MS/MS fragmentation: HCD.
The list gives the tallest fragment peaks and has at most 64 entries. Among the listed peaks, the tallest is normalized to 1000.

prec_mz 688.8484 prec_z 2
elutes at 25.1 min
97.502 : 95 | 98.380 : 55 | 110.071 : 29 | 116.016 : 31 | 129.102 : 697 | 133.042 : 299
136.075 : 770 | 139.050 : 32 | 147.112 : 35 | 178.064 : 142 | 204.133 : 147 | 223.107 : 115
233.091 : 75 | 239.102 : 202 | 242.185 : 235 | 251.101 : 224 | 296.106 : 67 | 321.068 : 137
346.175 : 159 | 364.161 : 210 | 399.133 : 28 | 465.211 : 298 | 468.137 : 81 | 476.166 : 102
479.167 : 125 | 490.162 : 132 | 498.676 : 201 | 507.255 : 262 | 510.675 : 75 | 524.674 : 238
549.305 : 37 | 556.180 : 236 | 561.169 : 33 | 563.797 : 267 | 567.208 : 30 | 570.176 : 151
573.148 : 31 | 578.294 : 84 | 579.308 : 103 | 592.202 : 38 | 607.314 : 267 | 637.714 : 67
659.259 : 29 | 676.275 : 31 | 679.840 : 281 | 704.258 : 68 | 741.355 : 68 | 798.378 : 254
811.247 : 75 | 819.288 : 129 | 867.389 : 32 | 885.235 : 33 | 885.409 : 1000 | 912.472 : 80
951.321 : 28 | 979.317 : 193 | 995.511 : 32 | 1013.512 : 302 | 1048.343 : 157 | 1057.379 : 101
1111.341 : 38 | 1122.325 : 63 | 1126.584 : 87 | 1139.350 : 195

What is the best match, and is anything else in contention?
YSLKSGYITCGKG (99%)

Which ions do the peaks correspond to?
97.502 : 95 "unknown" | 98.380 : 55 "unknown" | 110.071 : 29 "unknown" | 116.016 : 31 "unknown" | 129.102 : 697 "unknown" | 133.042 : 299 "unknown"
136.075 : 770 "imm Y" | 139.050 : 32 "unknown" | 147.112 : 35 "unknown" | 178.064 : 142 "unknown" | 204.133 : 147 "y2" | 223.107 : 115 "a2"
233.091 : 75 "b2-H2O" | 239.102 : 202 "unknown" | 242.185 : 235 "internal LK" | 251.101 : 224 "b2" | 296.106 : 67 "unknown" | 321.068 : 137 "unknown"
346.175 : 159 "b3-H2O" | 364.161 : 210 "y4" | 399.133 : 28 "unknown" | 465.211 : 298 "y5" | 468.137 : 81 "unknown" | 476.166 : 102 "unknown"
479.167 : 125 "unknown" | 490.162 : 132 "unknown" | 498.676 : 201 "unknown" | 507.255 : 262 "y10(2+)" | 510.675 : 75 "unknown" | 524.674 : 238 "unknown"
549.305 : 37 "unknown" | 556.180 : 236 "unknown" | 561.169 : 33 "unknown" | 563.797 : 267 "y11(2+)" | 567.208 : 30 "unknown" | 570.176 : 151 "unknown"
573.148 : 31 "unknown" | 578.294 : 84 "y6" | 579.308 : 103 "b5" | 592.202 : 38 "unknown" | 607.314 : 267 "y12(2+)" | 637.714 : 67 "unknown"
659.259 : 29 "unknown" | 676.275 : 31 "unknown" | 679.840 : 281 "parent-H2O(2+)" | 704.258 : 68 "unknown" | 741.355 : 68 "y7" | 798.378 : 254 "y8"
811.247 : 75 "unknown" | 819.288 : 129 "unknown" | 867.389 : 32 "unknown" | 885.235 : 33 "unknown" | 885.409 : 1000 "y9" | 912.472 : 80 "b8"
951.321 : 28 "unknown" | 979.317 : 193 "unknown" | 995.511 : 32 "b9-H2O" | 1013.512 : 302 "unknown" | 1048.343 : 157 "unknown" | 1057.379 : 101 "unknown"
1111.341 : 38 "unknown" | 1122.325 : 63 "unknown" | 1126.584 : 87 "y11" | 1139.350 : 195 "unknown"

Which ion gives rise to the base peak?
The m/z 885.409 peak is y9, meaning the last 9 residues (SGYITCGKG), charge 1+.